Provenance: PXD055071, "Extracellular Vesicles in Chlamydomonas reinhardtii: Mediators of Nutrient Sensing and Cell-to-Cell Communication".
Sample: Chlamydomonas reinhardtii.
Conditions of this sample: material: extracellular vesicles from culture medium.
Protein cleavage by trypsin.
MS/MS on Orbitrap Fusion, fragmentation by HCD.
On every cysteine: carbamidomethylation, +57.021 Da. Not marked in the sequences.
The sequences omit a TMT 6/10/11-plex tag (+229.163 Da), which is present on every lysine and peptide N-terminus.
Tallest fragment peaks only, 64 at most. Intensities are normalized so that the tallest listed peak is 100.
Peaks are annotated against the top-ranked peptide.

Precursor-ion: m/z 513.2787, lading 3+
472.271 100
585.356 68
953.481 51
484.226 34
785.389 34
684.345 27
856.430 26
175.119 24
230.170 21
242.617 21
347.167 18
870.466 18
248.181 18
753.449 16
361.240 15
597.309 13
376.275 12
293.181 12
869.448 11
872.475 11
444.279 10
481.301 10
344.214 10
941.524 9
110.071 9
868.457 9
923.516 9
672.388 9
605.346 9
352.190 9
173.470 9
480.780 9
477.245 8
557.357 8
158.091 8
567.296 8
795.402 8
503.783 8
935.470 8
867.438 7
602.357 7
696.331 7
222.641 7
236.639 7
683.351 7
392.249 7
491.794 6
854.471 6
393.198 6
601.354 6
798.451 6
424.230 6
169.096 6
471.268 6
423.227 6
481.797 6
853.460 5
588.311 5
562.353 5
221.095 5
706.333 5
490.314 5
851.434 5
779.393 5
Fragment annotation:
- 110.071: immonium H
- 158.091: y1-NH3
- 169.096: internal PA
- 175.119: y1
- 230.170: intact tag
- 242.617: y4²⁺
- 344.214: b1
- 347.167: y3
- 393.198: y7²⁺
- 444.279: a2
- 472.271: b2
- 477.245: y9²⁺
- 484.226: y4
- 557.357: a3
- 585.356: b3
- 597.309: y5
- 684.345: y6
- 753.449: b5
- 785.389: y7
- 856.430: y8
- 923.516: b7-H2O
- 935.470: y9-H2O
- 941.524: b7
- 953.481: y9
Best hit: NQLPATSIHGDR
Certainty: 90%
PTMs: only the fixed ones
Chemical formula: C62[13C]4H109N20[15N]O21
Calculated monoisotopic mass: 1536.8211 Da
Precursor mass error: -4.5 ppm
Explained intensity: 63%
Bond coverage: 10 of 11
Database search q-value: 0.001
Source protein: RNA helicase (CHLRE_10g427700v5, A0A2K3D9L7)
Organism: Chlamydomonas reinhardtii
Residues the ladder does not order: G10-D11